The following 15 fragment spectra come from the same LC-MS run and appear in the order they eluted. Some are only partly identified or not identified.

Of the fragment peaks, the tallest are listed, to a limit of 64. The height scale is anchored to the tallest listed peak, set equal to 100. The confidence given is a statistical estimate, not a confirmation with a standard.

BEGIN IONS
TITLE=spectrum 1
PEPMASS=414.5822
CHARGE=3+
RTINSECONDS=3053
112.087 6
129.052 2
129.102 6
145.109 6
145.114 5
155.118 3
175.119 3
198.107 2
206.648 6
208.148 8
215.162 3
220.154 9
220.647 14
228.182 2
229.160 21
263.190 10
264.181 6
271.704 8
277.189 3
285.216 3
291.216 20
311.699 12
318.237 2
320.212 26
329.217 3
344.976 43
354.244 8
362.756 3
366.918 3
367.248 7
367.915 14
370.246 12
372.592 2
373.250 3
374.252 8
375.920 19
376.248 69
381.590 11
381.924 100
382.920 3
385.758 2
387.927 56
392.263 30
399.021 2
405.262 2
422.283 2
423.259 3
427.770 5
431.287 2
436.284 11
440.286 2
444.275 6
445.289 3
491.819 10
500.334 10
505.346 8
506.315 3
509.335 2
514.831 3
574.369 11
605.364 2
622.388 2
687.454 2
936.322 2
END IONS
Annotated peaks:
291.22  y1
392.26  y2
505.35  y3
229.16  b2++
374.25  y2-H2O
574.37  y4-H3PO4
687.45  y5-H3PO4
422.28  y6-H3PO4++
440.29  b2-NH3
220.15  b2-H2O++
220.65  b2-NH3++
277.19  b3-NH3++
320.21  b4-H3PO4++
381.92  parent-H3PO4+++
112.09  immonium R-NH3
145.11  intact tag
Best hit: (itraq4)-RRIS(ph)LTK(itraq4)
How sure: 85%
Other candidates: (itraq4)-RRLS(ph)LTK(itraq4) (confidence 5%)

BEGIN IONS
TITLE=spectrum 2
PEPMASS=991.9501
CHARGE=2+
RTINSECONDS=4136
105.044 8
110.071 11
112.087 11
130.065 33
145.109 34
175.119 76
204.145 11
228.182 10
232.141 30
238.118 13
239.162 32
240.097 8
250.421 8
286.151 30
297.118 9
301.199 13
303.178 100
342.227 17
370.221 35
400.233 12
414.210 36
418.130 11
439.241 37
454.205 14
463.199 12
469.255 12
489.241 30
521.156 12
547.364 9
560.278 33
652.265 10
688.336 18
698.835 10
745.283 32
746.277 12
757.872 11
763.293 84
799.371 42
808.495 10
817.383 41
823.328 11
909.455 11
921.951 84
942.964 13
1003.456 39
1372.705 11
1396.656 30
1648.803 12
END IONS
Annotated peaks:
175.12  y1
232.14  y2
303.18  y3
400.23  y4
286.15  y3-NH3
469.26  y5-H3PO4
942.96  parent-H3PO4++
110.07  immonium H
112.09  immonium R-NH3
145.11  intact tag
Best hit: (itraq4)-AS(ph)PARHTTSVSPS(ph)PAGR
How sure: 20%
Other candidates: (itraq4)-AS(ph)PARHTTSVS(ph)PSPAGR (confidence 5%); (itraq4)-AS(ph)PARHTTS(ph)VSPSPAGR (confidence 5%); (itraq4)-ASPARHTTSVS(ph)PS(ph)PAGR (confidence 5%)

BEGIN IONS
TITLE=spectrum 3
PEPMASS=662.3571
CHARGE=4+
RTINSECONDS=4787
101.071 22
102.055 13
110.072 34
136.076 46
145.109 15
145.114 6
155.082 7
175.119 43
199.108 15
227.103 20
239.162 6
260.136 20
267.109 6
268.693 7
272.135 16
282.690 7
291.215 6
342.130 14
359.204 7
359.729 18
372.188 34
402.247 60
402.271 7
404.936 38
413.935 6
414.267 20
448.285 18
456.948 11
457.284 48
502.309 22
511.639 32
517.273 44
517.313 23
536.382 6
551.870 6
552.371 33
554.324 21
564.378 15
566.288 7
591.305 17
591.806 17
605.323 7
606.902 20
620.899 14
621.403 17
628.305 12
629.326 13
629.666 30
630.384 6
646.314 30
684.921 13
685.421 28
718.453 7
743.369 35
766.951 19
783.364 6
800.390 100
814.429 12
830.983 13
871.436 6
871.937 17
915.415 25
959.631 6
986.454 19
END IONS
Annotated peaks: no ion series assigned
Best hit: not identified

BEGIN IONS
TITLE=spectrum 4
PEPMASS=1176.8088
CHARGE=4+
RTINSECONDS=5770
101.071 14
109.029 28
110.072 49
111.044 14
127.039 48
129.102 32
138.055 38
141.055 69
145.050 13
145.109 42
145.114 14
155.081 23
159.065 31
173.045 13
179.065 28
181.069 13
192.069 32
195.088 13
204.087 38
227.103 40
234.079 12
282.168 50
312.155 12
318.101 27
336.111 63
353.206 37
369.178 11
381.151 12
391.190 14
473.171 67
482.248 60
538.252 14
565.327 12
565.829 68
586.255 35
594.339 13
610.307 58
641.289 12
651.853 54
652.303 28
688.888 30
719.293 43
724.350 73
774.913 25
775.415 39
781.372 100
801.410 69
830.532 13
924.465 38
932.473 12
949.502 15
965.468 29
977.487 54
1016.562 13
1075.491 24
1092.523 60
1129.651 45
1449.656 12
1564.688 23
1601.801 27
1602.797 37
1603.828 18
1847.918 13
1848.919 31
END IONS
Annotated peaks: no ion series assigned
Best hit: unassigned

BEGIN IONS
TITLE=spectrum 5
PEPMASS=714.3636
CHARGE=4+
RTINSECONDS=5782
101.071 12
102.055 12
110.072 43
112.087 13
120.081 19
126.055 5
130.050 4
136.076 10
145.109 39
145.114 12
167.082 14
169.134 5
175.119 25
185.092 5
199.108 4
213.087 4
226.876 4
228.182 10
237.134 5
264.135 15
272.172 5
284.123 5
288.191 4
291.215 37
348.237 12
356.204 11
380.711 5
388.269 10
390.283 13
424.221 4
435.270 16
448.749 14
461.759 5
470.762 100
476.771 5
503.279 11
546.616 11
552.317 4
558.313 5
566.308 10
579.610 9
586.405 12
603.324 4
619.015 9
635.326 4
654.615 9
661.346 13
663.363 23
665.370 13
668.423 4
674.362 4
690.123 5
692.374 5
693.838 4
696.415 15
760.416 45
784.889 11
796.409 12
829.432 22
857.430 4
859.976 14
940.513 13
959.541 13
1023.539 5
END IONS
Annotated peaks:
291.22  y1
348.24  y2
435.27  y3
566.31  y4
663.36  y5
760.42  y6
380.71  y6++
503.28  b4
829.43  y7-H3PO4
1023.54  y9-H3PO4
859.98  y14-H3PO4++
940.51  b8-H3PO4
470.76  b8-H3PO4++
424.22  internal PPTQ
696.42  internal PPTQK(itraq4)
101.07  immonium Q
112.09  immonium R-NH3
145.11  intact tag
Best hit: (itraq4)-MGGLPRTT(ph)PPTQK(itraq4)PPS(ph)PPMSGK(itraq4)
How sure: 80%
Other candidates: (itraq4)-MGGLPRT(ph)TPPTQK(itraq4)PPS(ph)PPMSGK(itraq4) (confidence 10%)

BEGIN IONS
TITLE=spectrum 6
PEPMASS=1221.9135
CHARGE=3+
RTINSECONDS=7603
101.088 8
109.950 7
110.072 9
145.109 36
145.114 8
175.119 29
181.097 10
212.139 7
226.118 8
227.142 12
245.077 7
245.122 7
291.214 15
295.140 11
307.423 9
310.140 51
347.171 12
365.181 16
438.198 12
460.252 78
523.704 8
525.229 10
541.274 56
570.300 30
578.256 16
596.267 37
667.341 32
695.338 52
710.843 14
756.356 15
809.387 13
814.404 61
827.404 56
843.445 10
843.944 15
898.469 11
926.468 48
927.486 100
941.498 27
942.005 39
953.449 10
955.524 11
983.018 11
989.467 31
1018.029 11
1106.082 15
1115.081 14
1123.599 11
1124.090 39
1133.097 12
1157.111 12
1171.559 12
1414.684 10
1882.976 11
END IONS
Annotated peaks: no ion series assigned
Best hit: none found

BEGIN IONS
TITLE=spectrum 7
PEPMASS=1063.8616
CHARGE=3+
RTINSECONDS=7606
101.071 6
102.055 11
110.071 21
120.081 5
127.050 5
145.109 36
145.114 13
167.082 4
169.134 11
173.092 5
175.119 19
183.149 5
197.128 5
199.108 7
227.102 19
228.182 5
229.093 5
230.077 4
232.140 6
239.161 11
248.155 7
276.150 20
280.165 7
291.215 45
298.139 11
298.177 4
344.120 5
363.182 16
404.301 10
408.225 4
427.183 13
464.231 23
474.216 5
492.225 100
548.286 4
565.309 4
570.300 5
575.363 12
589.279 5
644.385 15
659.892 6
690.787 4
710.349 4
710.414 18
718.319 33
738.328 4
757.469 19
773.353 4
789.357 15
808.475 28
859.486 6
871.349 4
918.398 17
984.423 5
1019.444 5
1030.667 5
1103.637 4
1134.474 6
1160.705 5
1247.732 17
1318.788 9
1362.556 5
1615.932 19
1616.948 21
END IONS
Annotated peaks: no ion series assigned
Best hit: no confident match

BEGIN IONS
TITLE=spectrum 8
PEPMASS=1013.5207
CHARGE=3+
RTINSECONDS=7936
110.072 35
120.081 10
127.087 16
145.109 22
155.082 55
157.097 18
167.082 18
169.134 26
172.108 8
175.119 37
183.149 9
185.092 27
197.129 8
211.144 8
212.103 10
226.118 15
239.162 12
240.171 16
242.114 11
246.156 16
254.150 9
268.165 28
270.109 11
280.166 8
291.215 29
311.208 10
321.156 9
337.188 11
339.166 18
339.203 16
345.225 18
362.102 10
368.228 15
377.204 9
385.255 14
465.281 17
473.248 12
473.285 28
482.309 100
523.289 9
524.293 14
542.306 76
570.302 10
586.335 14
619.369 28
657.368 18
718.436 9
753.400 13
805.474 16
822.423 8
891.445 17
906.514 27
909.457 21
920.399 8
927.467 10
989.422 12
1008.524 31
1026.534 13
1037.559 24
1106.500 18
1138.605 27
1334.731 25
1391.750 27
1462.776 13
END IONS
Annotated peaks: no ion series assigned
Best hit: unidentified

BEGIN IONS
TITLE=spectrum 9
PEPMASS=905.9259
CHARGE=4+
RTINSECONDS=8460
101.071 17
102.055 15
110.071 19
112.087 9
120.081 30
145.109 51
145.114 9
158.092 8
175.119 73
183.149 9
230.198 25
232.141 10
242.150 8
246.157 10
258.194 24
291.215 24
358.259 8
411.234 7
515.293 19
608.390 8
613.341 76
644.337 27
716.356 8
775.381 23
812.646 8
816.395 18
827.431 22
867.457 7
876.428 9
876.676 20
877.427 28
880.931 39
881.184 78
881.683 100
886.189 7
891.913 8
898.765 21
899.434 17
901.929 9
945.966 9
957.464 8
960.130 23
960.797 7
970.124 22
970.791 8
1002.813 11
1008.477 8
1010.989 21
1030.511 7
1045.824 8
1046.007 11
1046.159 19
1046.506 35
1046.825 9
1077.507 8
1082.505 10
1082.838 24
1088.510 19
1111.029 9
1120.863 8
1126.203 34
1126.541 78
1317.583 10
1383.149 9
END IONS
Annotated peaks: no ion series assigned
Best hit: unidentified

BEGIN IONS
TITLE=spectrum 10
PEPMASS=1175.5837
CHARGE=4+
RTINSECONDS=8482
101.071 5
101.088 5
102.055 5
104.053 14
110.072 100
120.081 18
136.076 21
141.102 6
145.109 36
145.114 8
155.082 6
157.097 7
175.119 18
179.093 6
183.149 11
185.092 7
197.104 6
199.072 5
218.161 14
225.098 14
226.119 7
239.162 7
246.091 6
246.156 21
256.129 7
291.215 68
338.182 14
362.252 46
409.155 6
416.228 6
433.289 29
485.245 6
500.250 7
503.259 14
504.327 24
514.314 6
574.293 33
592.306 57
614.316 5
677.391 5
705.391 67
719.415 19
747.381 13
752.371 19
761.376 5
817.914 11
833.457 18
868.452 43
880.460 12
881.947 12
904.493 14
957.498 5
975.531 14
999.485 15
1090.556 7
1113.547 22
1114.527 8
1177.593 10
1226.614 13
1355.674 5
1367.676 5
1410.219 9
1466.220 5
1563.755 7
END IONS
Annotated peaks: no ion series assigned
Best hit: no confident match

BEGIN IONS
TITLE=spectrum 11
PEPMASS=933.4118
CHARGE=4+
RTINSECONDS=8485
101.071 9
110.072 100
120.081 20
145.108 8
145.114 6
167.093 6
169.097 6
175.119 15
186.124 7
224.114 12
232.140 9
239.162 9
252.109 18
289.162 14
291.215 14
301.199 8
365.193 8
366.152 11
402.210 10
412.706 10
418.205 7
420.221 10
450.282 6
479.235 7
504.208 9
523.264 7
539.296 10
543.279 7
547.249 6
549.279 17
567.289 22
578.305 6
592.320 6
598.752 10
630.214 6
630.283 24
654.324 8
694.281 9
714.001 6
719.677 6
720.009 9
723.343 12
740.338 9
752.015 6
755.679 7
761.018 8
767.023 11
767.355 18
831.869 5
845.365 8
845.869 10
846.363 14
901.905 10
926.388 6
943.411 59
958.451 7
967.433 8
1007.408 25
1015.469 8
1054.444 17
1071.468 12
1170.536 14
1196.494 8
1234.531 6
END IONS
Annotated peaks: no ion series assigned
Best hit: none found

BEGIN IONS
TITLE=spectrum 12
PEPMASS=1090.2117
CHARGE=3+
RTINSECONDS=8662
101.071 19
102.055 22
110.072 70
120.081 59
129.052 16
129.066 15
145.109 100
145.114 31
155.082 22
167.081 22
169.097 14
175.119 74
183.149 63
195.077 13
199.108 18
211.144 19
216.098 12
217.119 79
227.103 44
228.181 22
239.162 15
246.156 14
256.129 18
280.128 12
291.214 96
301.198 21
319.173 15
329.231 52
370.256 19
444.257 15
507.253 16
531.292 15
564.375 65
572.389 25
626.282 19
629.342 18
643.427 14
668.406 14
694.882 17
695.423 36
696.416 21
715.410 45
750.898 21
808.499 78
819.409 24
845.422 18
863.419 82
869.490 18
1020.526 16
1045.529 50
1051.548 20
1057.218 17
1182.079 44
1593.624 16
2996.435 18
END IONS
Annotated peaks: no ion series assigned
Best hit: unassigned

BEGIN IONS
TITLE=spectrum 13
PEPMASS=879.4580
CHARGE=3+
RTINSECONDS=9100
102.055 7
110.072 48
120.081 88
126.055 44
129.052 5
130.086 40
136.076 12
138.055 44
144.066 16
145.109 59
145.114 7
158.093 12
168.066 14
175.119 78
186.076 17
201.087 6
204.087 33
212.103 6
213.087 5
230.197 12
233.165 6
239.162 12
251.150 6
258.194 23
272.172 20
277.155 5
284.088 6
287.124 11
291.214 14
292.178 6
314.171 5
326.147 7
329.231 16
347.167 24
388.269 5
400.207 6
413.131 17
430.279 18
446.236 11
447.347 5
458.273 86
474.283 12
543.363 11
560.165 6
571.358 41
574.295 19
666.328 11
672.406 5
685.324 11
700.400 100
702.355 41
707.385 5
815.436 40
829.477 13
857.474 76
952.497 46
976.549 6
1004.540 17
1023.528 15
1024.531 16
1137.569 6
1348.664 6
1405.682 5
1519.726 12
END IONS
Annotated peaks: no ion series assigned
Best hit: unassigned

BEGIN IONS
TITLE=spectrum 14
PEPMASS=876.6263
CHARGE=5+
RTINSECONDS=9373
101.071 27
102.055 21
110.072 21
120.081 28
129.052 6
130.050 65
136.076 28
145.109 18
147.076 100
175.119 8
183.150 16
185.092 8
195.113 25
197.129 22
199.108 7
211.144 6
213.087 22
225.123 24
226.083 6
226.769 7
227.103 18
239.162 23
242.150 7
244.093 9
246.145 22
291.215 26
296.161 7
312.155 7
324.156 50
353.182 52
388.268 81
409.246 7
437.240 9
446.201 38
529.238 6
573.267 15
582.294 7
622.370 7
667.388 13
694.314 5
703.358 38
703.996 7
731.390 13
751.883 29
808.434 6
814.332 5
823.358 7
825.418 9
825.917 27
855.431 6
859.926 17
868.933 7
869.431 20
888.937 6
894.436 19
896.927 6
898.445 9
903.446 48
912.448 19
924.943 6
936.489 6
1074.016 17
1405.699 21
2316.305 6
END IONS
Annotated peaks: no ion series assigned
Best hit: unidentified

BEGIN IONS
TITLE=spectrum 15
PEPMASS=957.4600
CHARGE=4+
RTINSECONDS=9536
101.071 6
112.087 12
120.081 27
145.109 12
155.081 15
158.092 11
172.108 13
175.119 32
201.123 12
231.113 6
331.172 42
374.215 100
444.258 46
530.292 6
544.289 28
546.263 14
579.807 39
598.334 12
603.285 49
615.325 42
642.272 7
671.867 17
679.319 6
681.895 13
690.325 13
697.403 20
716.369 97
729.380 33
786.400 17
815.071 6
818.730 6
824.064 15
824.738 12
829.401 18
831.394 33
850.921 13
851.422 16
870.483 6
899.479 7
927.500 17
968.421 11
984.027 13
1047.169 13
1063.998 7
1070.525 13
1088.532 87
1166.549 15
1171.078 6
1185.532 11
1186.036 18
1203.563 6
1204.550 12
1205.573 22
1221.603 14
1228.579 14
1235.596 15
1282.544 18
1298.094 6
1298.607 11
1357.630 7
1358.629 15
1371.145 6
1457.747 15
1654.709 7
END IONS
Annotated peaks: no ion series assigned
Best hit: no peptide assigned

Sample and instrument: Organism: Mus musculus. Experimental condition: material: primary astrocytes; extract: singly phosphorylated peptides; fraction: 2. Proteins were digested with trypsin. Instrument = Q Exactive.